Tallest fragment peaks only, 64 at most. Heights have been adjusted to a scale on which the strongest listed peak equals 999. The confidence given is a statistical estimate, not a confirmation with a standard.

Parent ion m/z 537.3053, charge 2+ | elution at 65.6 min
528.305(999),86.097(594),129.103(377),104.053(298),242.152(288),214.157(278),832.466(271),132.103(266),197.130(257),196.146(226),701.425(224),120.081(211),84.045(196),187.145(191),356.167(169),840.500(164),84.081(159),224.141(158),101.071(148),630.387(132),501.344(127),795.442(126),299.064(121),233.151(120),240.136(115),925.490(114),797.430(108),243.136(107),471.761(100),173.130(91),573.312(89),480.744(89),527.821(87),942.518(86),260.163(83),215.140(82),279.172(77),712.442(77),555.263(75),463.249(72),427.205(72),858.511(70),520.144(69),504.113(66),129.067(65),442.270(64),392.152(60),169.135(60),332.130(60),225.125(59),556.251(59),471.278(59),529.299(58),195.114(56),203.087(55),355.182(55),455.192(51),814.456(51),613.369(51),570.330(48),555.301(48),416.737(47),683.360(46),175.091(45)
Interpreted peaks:
m/z 132.103: y1
m/z 260.163: y2
m/z 501.344: y4
m/z 630.387: y5
m/z 701.425: y6
m/z 832.466: y7
m/z 416.737: y7^2
m/z 242.152: b2
m/z 814.456: b7
m/z 942.518: b8
m/z 471.761: b8^2
m/z 243.136: y2-NH3
m/z 224.141: b2-H2O
m/z 225.125: b2-NH3
m/z 355.182: b3-H2O
m/z 356.167: b3-NH3
m/z 427.205: b4-NH3
m/z 555.263: b5-H2O
m/z 556.251: b5-NH3
m/z 683.360: b6-H2O
m/z 797.430: b7-NH3
m/z 925.490: b8-NH3
m/z 463.249: b8-NH3^2
m/z 101.071: a1
m/z 214.157: a2
m/z 528.305: p-H2O^2
m/z 175.091: internal MA-CO
m/z 203.087: internal MA
m/z 332.130: internal MAE
m/z 442.270: internal AEKL
m/z 84.045: E-H2O immonium
m/z 84.081: K-NH3 immonium
m/z 86.097: L/I immonium
m/z 104.053: M immonium
Best candidate: QLMAEKLQL (confidence 99%)
Chemical formula: C47H84N12O14S | Calculated monoisotopic mass: 1072.5951 Da | Intensity explained: 63% | Bonds covered: 6 of 8 | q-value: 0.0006 | Protein match: Myosin-9 (MYH9, P35579) | Residues: 877-885 | Organism: Homo sapiens | Residues the ladder does not order: Q1-L2, K6-L7
Likely also present: TLLREVQTL [z=2] - b2 215.140, y2 233.151, b5 613.369, b6 712.442, b7 840.500, y7 858.511

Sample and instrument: The sample was sourced from Homo sapiens. Sample details: run type: fraction series; strain: SK-N-MC expressing HLA-A*02:01; material: cells; health: Ewing sarcoma; treatment: interferon gamma; dose: 100 IU/mL; time: 24 h; extract: HLA class I peptides (bb7.2 immunoprecipitation); fraction: 3. Take into account that no protease digestion was applied to these peptides. Mass spectrometer: Orbitrap Fusion. Fragmentation method: HCD.